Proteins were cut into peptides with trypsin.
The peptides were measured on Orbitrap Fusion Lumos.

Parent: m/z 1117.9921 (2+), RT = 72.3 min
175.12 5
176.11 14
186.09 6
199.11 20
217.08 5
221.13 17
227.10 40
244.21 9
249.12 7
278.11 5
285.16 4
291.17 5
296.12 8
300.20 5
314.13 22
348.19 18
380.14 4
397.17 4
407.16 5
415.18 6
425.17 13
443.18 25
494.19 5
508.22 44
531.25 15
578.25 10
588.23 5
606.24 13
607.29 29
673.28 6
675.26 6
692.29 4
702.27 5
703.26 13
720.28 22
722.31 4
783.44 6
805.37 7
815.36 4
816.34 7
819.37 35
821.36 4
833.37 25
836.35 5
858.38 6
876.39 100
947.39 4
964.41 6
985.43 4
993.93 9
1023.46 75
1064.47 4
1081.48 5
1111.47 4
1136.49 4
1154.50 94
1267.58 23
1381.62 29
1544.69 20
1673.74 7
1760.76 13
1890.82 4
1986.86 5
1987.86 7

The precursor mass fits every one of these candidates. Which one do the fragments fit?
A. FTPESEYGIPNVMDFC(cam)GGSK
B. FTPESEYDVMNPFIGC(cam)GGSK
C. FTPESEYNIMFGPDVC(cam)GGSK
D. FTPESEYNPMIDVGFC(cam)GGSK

C, FTPESEYNIMFGPDVC(cam)GGSK. Matched b and y ions by option: 10 for A, 10 for B, 18 for C and 11 for D.

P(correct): 99%
Fragment ions: 291.17 y3; 348.19 y4; 508.22 y5; 607.29 y6; 722.31 y7; 819.37 y8; 876.39 y9; 1023.46 y10; 1154.50 y11; 1267.58 y12; 1381.62 y13; 1544.69 y14; 1673.74 y15; 1760.76 y16; 1986.86 y18; 993.93 y18 2+; 249.12 b2; 1081.48 b9; 858.38 y9-H2O; 1136.49 y11-H2O; 673.28 b6-H2O; 836.35 b7-H2O; 221.13 a2; 199.11 internal TP; 217.08 internal ES; 227.10 internal PE; 278.11 internal YN; 296.12 internal PES-H2O; 314.13 internal PES; 380.14 internal SEY; 407.16 internal EYN; 415.18 internal TPES; 443.18 internal PESE; 494.19 internal SEYN; 606.24 internal PESEY; 720.28 internal PESEYN; 1987.86 y18 13C